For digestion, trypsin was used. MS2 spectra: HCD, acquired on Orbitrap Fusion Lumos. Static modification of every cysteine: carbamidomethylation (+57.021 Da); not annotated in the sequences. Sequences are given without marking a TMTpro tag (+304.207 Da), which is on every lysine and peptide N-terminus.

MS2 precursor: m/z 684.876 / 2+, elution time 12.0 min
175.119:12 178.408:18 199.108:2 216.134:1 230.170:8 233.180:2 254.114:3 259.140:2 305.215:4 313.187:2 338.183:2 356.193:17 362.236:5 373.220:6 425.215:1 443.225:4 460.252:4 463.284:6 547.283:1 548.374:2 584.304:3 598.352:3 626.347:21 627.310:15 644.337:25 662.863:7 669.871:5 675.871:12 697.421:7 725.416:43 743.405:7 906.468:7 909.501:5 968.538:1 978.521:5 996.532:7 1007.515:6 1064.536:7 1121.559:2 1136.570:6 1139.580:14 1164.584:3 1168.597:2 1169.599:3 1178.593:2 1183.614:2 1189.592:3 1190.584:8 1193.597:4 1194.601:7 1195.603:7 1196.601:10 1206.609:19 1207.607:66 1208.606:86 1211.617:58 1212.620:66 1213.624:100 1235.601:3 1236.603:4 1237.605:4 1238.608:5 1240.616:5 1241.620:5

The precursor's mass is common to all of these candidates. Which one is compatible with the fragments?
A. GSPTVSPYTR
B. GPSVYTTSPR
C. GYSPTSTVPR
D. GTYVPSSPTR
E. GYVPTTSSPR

Candidate D.

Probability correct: 99%
What each peak is: 175.119: y1, 373.220: y3, 460.252: y4, 547.283: y5, 644.337: y6, 743.405: y7, 906.468: y8, 1007.515: y9, 362.236: b1, 463.284: b2, 626.347: b3, 725.416: b4, 909.501: b6, 996.532: b7, 259.140: y2-NH3, 356.193: y3-NH3, 443.225: y4-NH3, 627.310: y6-NH3, 978.521: b7-H2O, 598.352: a3, 697.421: a4, 968.538: a7, 675.871: parent-H2O^2, 305.215: intact tag